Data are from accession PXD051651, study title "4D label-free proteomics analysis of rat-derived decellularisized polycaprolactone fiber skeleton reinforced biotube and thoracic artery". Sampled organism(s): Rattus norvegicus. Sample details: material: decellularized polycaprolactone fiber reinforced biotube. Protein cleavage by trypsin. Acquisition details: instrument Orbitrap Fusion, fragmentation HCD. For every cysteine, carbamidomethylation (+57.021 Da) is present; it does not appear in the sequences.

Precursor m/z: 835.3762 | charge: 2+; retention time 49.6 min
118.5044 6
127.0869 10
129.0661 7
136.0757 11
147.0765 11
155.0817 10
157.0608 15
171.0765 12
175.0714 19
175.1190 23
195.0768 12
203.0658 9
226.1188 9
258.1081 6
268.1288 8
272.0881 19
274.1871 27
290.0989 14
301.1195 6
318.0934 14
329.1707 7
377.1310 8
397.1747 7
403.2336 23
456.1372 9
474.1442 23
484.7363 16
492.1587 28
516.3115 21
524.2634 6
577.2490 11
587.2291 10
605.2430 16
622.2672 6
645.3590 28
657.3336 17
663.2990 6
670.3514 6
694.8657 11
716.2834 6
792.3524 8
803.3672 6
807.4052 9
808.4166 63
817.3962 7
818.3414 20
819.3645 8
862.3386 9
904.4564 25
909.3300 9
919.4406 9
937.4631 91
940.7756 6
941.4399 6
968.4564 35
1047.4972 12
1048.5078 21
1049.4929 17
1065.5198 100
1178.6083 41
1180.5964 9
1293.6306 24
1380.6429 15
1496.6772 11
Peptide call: SSDSDLQEYELEVR [90%]
Mods: none | Chemical formula: C69H108N18O30 | Precursor error: -6.0 ppm | Explained intensity: 67% | Bonds covered: 12 of 13 | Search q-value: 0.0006 | Source protein: Fibronectin type III domain containing 3B (Fndc3b, A0ABK0LL52) | Location: 260-273 | Protein's organism: Rattus norvegicus
Peak identities:
- y1, 175.1190
- y2, 274.1871
- y3, 403.2336
- y4, 516.3115
- y5, 645.3590
- y6, 808.4166
- y7, 937.4631
- y8, 1065.5198
- y9, 1178.6083
- y10, 1293.6306
- b2, 175.0714
- b3, 290.0989
- b4, 377.1310
- b5, 492.1587
- b6, 605.2430
- b8, 862.3386
- y7-H2O, 919.4406
- y8-H2O, 1047.4972
- y8-NH3, 1048.5078
- y8-H2O^2, 524.2634
- b2-H2O, 157.0608
- b3-H2O, 272.0881
- b5-H2O, 474.1442
- b6-H2O, 587.2291
- b7-NH3, 716.2834
- a2, 147.0765
- a6, 577.2490
- SD internal, 203.0658
- QE internal, 258.1081
- DSD internal, 318.0934
- immonium Y, 136.0757